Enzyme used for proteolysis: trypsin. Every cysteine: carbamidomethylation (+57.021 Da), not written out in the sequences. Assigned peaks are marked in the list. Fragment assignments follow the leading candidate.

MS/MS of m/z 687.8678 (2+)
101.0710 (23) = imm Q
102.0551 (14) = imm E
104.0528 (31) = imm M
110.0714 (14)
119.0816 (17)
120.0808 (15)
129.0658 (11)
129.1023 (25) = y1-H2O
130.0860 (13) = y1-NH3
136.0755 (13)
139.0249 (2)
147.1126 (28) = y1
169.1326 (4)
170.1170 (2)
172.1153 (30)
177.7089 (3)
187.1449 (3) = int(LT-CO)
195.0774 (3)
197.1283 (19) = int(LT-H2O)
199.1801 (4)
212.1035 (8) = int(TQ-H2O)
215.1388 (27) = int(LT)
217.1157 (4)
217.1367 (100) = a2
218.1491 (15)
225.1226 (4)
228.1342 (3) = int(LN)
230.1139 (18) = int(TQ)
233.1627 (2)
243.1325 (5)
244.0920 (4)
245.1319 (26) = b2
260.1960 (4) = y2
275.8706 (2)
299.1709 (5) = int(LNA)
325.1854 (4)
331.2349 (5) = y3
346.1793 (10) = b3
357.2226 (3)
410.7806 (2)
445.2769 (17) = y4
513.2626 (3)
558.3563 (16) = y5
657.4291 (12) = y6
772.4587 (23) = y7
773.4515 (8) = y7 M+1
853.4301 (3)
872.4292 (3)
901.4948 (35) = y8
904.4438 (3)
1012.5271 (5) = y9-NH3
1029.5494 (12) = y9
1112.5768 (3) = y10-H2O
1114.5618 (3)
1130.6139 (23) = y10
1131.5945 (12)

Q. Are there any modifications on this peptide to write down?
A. No.

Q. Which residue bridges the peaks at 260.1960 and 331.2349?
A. gap=71.0389; residue=alanine (A); residue mass=71.0371

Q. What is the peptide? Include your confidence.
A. MLTQEDVLNALK
How sure: 99%

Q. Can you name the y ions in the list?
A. y1, y2, y3, y4, y5, y6, y7, y8, y9 and y10.

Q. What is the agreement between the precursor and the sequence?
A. m/z (calc) = 687.8685; error = -1.0 ppm.

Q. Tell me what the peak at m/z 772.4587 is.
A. m/z 772.4587 corresponds to y7, i.e. the last 7 residues (DVLNALK), charge 1+.

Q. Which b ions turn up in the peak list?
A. b2 and b3.